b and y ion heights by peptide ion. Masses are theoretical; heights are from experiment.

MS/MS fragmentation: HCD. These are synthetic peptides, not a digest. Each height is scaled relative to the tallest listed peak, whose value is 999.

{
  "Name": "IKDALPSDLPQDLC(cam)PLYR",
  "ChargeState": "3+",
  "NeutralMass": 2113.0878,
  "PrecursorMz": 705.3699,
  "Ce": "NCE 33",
  "mz_array": [175.119, 242.186, 274.663, 338.182, 354.679, 357.213, 420.727, 428.250, 451.266, 541.334, 548.319, 581.290, 637.832, 647.338, 708.350, 725.419, 787.388, 821.434, 840.446, 936.461, 953.530, 1064.519, 1161.572, 1293.668],
  "intensity_array": [170, 70, 90, 120, 60, 80, 40, 250, 70, 380, 999, 649, 30, 20, 779, 20, 80, 460, 410, 659, 350, 250, 649, 50],
  "assignment": ["y1", "b2", "y4 2+", "y2", "y5 2+", "b3", "b8 2+", "b4", "y3", "b5", "y4", "y9 2+", "y10 2+", "b12 2+", "y5", "b7", "y13 2+", "y6", "b8", "y7", "b9", "y8", "y9", "b12"]
}

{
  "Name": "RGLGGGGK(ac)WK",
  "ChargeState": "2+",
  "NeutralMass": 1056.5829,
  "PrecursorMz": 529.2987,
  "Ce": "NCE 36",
  "mz_array": [147.113, 214.130, 327.214, 333.192, 363.206, 384.235, 441.257, 456.246, 498.278, 503.298, 555.300, 560.319, 617.341, 674.362, 725.405, 731.383, 844.468, 901.489, 911.485],
  "intensity_array": [360, 10, 20, 320, 20, 20, 20, 90, 50, 30, 270, 20, 20, 20, 999, 50, 20, 50, 250],
  "assignment": ["y1", "b2", "b3", "y2", "b8 2+", "b4", "b5", "b9 2+", "b6", "y3", "b7", "y4", "y5", "y6", "b8", "y7", "y8", "y9", "b9"]
}

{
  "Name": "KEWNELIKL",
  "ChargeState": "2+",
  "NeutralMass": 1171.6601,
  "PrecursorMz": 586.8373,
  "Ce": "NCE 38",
  "mz_array": [132.102, 258.145, 260.197, 373.281, 444.224, 486.365, 558.267, 687.310, 729.451, 800.394, 913.478, 915.530, 1044.572],
  "intensity_array": [69, 138, 999, 103, 138, 34, 103, 379, 34, 379, 138, 69, 34],
  "assignment": ["y1", "b2", "y2", "y3", "b3", "y4", "b4", "b5", "y6", "b6", "b7", "y7", "y8"]
}

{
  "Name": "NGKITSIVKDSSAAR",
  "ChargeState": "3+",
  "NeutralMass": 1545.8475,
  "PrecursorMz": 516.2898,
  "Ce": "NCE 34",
  "mz_array": [172.072, 175.119, 246.156, 300.167, 317.193, 367.693, 404.225, 413.251, 417.227, 473.769, 491.257, 514.298, 517.285, 528.806, 567.809, 601.330, 606.284, 615.838, 624.351, 688.399, 714.414, 716.910, 734.379, 813.483, 833.448, 1033.564, 1134.611],
  "intensity_array": [40, 513, 27, 54, 54, 283, 108, 108, 108, 54, 486, 40, 189, 27, 419, 149, 999, 54, 526, 203, 149, 162, 635, 54, 257, 54, 40],
  "assignment": ["b2", "y1", "y2", "b3", "y3", "y7 2+", "y4", "b4", "y8 2+", "y9 2+", "y5", "b5", "y10 2+", "b10 2+", "y11 2+", "b6", "y6", "b12 2+", "y12 2+", "y13 2+", "b7", "y14 2+", "y7", "b8", "y8", "y10", "y11"]
}

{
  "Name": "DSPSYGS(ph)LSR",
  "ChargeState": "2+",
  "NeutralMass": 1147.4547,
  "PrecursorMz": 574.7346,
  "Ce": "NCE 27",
  "mz_array": [175.119, 203.066, 300.119, 473.705, 517.221, 599.255, 762.318, 849.350, 946.403],
  "intensity_array": [200, 160, 40, 999, 80, 410, 260, 260, 310],
  "assignment": ["y1", "b2", "b3", "y8 2+", "y9 2+", "y5", "y6", "y7", "y8"]
}

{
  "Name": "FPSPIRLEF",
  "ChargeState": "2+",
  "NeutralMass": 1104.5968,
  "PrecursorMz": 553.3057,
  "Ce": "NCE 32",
  "mz_array": [166.086, 245.128, 332.160, 387.729, 406.245, 431.245, 470.766, 479.771, 564.314, 677.398, 698.398, 774.451, 811.482, 861.483, 940.525, 958.536],
  "intensity_array": [100, 210, 100, 380, 20, 40, 40, 450, 60, 90, 10, 999, 10, 939, 30, 240],
  "assignment": ["y1", "b2", "b3", "y6 2+", "b7 2+", "y7 2+", "b8 2+", "y8 2+", "y4", "y5", "b6", "y6", "b7", "y7", "b8", "y8"]
}